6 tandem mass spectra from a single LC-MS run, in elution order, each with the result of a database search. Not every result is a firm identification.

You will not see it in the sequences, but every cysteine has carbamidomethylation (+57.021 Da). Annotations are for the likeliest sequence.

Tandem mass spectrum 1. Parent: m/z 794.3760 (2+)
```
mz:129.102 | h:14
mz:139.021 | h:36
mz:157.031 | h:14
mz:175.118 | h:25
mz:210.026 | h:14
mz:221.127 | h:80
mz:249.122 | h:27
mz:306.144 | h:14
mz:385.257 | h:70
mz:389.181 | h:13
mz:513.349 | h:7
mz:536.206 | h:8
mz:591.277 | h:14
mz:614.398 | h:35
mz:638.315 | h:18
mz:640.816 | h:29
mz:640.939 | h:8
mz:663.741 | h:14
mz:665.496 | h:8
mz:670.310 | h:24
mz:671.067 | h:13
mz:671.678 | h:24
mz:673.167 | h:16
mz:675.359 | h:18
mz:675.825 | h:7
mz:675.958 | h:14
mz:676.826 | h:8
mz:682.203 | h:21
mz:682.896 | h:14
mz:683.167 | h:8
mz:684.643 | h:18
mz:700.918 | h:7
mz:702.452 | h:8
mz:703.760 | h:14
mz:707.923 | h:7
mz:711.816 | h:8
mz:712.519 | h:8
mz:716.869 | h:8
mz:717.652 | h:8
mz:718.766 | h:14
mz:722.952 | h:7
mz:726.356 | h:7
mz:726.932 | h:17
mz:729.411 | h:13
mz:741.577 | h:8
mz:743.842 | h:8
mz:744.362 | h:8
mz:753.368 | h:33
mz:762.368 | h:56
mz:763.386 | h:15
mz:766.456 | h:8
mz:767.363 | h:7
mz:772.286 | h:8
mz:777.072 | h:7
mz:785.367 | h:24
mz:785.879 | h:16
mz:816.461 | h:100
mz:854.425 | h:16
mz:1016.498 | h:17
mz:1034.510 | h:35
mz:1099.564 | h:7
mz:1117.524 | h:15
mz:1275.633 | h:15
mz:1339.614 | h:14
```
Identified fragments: y1+ 175.12; a2+ 221.13; b2+ 249.12; b3+ 306.14; y3+ 385.26; b4-H2O+ 389.18; y4+ 513.35; b5-H2O+ 536.21; y9++ 591.28; y5+ 614.40; y11-CH4SO++ 638.32; y11++ 670.31; y6+ 729.41; y12++ 743.84; prec-CH4SO++ 762.37; b6+ 772.29; prec-H2O++ 785.37; prec-NH3++ 785.88; y7+ 816.46; y8-H2O+ 1016.50; y8+ 1034.51; y11+ 1339.61
Likeliest peptide: TFGTM[Oxidation]W[Dioxidation]SDTKPIR [fairly confident, 90%]
Mods: oxidation on M5 and dioxidation on W6
Order not fixed by the main ion series: P11-I12

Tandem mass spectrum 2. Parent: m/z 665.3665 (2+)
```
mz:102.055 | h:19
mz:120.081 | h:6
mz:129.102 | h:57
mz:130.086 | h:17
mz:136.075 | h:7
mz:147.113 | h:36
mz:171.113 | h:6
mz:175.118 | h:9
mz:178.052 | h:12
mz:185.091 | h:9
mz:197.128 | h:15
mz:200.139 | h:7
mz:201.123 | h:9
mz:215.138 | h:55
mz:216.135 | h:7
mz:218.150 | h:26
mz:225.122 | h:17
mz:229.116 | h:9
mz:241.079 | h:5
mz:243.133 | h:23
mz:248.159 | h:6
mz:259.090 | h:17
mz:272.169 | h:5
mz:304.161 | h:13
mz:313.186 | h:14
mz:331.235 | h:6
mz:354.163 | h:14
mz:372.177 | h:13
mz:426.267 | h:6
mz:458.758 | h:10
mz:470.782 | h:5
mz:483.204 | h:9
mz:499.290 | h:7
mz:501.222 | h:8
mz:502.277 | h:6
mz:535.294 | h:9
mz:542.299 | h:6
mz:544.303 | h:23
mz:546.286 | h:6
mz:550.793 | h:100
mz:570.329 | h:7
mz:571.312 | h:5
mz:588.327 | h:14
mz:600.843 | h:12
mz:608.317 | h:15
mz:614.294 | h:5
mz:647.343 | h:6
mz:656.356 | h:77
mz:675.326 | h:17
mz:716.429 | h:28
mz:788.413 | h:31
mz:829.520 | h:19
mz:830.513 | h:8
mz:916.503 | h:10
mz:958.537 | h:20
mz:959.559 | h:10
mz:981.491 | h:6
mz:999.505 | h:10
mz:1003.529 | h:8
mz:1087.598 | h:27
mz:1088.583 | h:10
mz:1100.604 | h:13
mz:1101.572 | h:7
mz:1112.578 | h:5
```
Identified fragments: a1+ 102.06; y1-H2O+ 129.10; y1-NH3+ 130.09; y1+ 147.11; y2-H2O+ 200.14; y2-NH3+ 201.12; a2+ 215.14; y2+ 218.15; b2-H2O+ 225.12; b2+ 243.13; internal-EE 259.09; y3+ 331.24; b3-H2O+ 354.16; b3+ 372.18; y8-H2O++ 470.78; b4-H2O+ 483.20; internal-ELKQ 499.29; b4+ 501.22; y9-H2O++ 535.29; y9++ 544.30; y5-NH3+ 571.31; y5+ 588.33; y10++ 600.84; b5+ 614.29; prec-H2O++ 656.36; y6+ 716.43; y7+ 829.52; b8-H2O+ 981.49; b8+ 999.51; y9+ 1087.60; b9+ 1112.58
Likeliest peptide: ELEELKQQ[Deamidated]LAK [leaning, 75%]; alternatively ELEELKQ[Deamidated]QLAK [doubtful, 25%]

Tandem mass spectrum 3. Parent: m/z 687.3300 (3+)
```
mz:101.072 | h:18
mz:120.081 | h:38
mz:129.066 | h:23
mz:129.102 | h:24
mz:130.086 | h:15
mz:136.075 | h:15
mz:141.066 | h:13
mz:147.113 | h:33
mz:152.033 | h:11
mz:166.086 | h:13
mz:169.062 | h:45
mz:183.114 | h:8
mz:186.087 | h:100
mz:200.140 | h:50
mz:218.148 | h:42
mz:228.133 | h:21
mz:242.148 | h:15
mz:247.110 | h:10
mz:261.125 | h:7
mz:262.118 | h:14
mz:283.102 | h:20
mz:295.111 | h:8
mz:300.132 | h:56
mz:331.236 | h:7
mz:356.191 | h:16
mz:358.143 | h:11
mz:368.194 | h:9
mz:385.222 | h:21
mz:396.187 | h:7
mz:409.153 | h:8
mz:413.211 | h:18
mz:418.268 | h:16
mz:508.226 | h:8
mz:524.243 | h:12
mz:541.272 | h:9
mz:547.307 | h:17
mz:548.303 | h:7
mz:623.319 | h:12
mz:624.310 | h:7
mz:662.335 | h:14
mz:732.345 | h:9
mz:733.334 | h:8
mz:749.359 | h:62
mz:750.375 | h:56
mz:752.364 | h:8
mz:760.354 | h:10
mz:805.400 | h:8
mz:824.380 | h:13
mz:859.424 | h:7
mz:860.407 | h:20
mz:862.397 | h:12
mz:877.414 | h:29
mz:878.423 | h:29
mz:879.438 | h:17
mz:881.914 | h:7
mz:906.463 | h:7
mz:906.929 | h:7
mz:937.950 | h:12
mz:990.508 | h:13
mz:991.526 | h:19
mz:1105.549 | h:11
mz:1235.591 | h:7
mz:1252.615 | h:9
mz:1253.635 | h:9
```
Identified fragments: no ion series assigned
Likeliest peptide: none found

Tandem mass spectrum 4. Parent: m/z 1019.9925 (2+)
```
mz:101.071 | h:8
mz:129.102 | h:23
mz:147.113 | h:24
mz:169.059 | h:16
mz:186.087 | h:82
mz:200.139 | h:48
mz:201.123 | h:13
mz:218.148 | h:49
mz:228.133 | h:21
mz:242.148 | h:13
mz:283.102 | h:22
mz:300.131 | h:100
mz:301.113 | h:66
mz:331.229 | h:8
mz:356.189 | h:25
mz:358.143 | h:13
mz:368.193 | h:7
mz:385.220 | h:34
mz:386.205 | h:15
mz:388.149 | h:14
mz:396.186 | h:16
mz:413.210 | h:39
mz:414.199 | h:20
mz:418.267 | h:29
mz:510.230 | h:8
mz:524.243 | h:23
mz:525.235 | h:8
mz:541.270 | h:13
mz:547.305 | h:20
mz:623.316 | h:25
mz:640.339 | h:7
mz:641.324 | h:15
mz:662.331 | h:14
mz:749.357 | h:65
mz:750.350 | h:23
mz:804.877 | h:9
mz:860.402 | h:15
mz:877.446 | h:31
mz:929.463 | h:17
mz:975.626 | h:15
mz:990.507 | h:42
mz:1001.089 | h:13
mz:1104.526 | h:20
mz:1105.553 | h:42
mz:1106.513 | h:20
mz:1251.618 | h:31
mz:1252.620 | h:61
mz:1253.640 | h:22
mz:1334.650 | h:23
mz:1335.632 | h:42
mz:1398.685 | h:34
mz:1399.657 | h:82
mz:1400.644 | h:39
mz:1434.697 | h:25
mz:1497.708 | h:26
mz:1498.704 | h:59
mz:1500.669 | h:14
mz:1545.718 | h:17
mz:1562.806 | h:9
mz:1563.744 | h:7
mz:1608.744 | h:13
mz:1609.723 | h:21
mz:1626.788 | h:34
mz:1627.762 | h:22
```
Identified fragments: imm(Q) 101.07; y1-H2O+ 129.10; y1+ 147.11; b2-NH3+ 169.06; b2+ 186.09; y2-H2O+ 200.14; y2-NH3+ 201.12; y2+ 218.15; internal-NI 228.13; internal-IQ 242.15; b3-NH3+ 283.10; b3+ 300.13; y3+ 331.23; internal-QNI 356.19; a4+ 385.22; b4-NH3+ 396.19; b4+ 413.21; y4+ 418.27; b5-NH3+ 524.24; b5+ 541.27; y5+ 547.31; b6-NH3+ 623.32; b6+ 640.34; y6+ 662.33; y7+ 749.36; y14-H2O++ 804.88; y8-NH3+ 860.40; y9+ 990.51; y10+ 1105.55; y11+ 1252.62; y12-CH4SO+ 1335.63; y12+ 1399.66; y13-CH4SO+ 1434.70; y13+ 1498.70; y14-H2O+ 1608.74; y14-NH3+ 1609.72; y14+ 1626.79
Likeliest peptide: GQNIQVM[Oxidation]FN[Deamidated]LQSDESIAK [confident, 98%]
Mods: oxidation on M7 and deamidation on N9
Order not fixed by the main ion series: G1-Q2, L10-Q11

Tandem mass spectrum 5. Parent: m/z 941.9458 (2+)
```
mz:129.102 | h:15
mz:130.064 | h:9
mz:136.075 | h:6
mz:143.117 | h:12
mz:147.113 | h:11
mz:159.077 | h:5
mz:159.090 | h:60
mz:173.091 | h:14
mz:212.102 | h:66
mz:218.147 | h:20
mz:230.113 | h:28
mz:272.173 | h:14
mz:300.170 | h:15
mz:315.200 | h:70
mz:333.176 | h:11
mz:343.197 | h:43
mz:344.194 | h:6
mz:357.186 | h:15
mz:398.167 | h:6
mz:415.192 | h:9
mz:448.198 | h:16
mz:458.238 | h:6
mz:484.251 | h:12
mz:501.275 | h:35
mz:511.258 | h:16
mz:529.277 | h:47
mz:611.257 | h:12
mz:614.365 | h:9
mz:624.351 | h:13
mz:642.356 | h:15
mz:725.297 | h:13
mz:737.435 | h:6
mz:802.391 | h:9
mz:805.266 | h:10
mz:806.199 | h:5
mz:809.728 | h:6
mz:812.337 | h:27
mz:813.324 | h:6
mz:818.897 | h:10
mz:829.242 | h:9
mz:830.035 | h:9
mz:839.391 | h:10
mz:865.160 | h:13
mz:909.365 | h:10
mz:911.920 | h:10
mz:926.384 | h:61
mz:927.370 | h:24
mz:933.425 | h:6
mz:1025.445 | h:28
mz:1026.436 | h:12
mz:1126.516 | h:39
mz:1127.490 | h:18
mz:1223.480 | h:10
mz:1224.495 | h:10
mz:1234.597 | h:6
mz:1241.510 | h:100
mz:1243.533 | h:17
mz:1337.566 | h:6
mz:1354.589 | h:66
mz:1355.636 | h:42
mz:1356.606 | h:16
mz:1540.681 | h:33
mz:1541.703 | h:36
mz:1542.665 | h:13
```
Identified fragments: y1-H2O+ 129.10; imm(Y) 136.08; y1+ 147.11; internal-TG 159.08; imm(W) 159.09; b2+ 173.09; b3-H2O+ 212.10; y2+ 218.15; b3+ 230.11; internal-LW-CO 272.17; internal-LW 300.17; a4+ 315.20; y3+ 333.18; b4+ 343.20; internal-WLD 415.19; y4+ 448.20; internal-TGLW 458.24; a5+ 501.28; b5-H2O+ 511.26; b5+ 529.28; y5+ 611.26; a6+ 614.37; b6-H2O+ 624.35; b6+ 642.36; y6+ 725.30; y7+ 812.34; y8-NH3+ 909.37; y8+ 926.38; prec-NH3++ 933.43; y9+ 1025.45; y10+ 1126.52; y11-NH3+ 1224.50; y11+ 1241.51; y12-NH3+ 1337.57; y12+ 1354.59; y13+ 1540.68
Likeliest peptide: ATGLWLDTVNSNYDN[Deamidated]AK [confident, 99%]
Mods: deamidation on N15
Order not fixed by the main ion series: A1-T2

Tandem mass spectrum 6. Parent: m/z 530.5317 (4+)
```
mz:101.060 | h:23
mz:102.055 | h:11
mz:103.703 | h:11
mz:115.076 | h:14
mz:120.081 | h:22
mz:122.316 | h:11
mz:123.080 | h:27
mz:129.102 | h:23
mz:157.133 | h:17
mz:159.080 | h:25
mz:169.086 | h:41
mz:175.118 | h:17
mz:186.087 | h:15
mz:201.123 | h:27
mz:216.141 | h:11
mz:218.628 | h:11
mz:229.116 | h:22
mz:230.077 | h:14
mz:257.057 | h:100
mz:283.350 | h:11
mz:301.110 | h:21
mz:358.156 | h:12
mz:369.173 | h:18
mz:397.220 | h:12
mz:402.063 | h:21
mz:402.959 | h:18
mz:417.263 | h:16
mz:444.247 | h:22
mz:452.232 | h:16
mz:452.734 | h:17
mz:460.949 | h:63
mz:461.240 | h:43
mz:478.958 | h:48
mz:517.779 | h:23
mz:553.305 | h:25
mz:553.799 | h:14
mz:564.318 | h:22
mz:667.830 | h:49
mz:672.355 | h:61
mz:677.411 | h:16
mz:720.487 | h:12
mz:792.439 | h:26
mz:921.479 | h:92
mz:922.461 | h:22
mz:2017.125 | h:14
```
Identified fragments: imm(E) 102.06; imm(F) 120.08; y1+ 175.12; internal-NA 186.09; internal-EV-CO 201.12; internal-EV 229.12; internal-DN 230.08; y3+ 417.26; b4+ 444.25; y7-H2O++ 452.23; y7-NH3++ 452.73; y7++ 461.24; y8++ 517.78; y9++ 553.31; y4+ 564.32; y11++ 667.83; b6+ 672.36; y5+ 677.41; y6+ 792.44; y7+ 921.48
Likeliest peptide: SKEVLDIDNAIEN[Deamidated]IFNKR [confident, 99%]
Mods: deamidation on N13
Order not fixed by the main ion series: S1-V4, L5-D6, D8-N9, N16-K17

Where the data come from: The specimen is from Bacillus subtilis. The study compares the proteome of Bacillus subtilis grown in two biofilm modes, pellicle biofilm and swarming, and the bacterial response to cerium oxide and SiO2 nanoparticles at high and low concentrations in each mode. Shotgun proteomics was used to find differences linked to growth mode, such as sporulation, and to nanoparticle exposure, such as iron homeostasis. Sample details: strain: NCIB3610. Peptides were produced with trypsin as the protease. Spectrometer: Q Exactive.